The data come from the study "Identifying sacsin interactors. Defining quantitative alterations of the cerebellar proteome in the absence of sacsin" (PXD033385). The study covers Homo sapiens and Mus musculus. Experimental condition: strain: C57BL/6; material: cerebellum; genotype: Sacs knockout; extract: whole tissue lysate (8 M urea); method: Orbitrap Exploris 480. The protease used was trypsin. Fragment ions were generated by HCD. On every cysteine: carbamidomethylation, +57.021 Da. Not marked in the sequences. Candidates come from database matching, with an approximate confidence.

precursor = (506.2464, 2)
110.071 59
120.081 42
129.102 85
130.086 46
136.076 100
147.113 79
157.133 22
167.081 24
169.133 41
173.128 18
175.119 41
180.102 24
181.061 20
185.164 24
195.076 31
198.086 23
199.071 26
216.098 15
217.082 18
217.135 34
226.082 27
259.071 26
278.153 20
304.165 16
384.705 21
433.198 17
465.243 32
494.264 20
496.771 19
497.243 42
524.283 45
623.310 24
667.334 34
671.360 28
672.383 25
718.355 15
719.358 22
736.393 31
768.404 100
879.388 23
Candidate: QDPFSVYR 98%
Modified residues: none
Elemental formula: C46H66N12O14
Mass error: -3.8 ppm
Intensity explained: 32%
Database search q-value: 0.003
From protein: Succinate dehydrogenase [ubiquinone] iron-sulfur subunit, mitochondrial (Sdhb, Q9CQA3)
Location: 237-244
Neutral mass: 1010.478 Da
Stretches of unproven order: Q1-D2, P3-F4, S5-Y7
Annotation: 175.119 (y(1)) | 524.283 (y(4)) | 768.404 (y(6)) | 384.705 (y(6)++) | 226.082 (b(2)-H2O) | 216.098 (a(2)) | 497.243 (prec-H2O++) | 120.081 (imm. F) | 136.076 (imm. Y)